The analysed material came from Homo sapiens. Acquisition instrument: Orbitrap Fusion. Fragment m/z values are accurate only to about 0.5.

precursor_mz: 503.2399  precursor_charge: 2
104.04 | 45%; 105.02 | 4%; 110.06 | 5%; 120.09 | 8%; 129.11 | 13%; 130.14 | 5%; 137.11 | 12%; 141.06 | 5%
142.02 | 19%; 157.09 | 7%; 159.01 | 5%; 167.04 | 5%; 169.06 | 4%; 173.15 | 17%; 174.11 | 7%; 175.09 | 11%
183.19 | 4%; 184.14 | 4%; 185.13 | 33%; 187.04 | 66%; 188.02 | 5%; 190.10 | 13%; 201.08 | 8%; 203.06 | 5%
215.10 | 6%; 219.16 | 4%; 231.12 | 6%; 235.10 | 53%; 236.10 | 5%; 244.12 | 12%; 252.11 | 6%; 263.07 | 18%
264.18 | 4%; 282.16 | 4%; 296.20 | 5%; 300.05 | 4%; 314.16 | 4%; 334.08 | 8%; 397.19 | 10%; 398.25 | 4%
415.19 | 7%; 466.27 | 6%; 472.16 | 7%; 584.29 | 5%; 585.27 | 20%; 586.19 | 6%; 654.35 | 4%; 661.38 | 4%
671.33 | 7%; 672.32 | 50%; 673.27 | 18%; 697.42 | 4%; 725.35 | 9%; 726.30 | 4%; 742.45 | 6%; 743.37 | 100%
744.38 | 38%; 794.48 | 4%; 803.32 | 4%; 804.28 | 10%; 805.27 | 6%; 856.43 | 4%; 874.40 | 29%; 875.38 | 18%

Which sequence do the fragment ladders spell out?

Neutral precursor mass: 1004.465 Da, from m/z 503.2399 at charge 2+.

y series, C-terminal end first, starting from the mass of water plus a proton (19.018):
y? 185.13: +166.11 = residues left unassigned
y? 314.16: +129.03 = E
y? 415.19: +101.03 = T
y? 585.27: +170.08 = a gap consistent with A + V, or G + L/I
y? 672.32: +87.05 = S
y? 743.37: +71.05 = A
y? 874.40: +131.03 = M
Subtracting the last y ion from MH+: 131.07 = M

The b ions, taken from the N-terminus, build up from a proton (1.007):
b2 263.07: +262.06 = a gap consistent with D + F, or D + M(+15.99), or M + M, or V + Y
b3 334.08: +71.01 = A

What the steps support is MMAS(170.08 Da)TE(166.11 Da); they leave the rest open.

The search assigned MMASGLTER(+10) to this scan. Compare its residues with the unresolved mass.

170.08 Da is GL, whose residues add up to 170.106.
166.11 Da is R(+10), whose residues add up to 166.109.
Total: 1004.466 Da calculated, 1004.465 Da from the precursor.

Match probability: 0.99
Annotation: 167.04 [y1-18] | 185.13 [y1] | 235.10 [a2] | 263.07 [b2] | 296.20 [y2-18] | 314.16 [y2] | 334.08 [b3] | 397.19 [y3-18] | 415.19 [y3] | 585.27 [y5] | 586.19 [y5 isotope] | 654.35 [y6-18] | 672.32 [y6] | 673.27 [y6 isotope] | 725.35 [y7-18] | 743.37 [y7] | 744.38 [y7 isotope] | 803.32 [b8-18] | 856.43 [y8-18] | 874.40 [y8] | 875.38 [y8 isotope]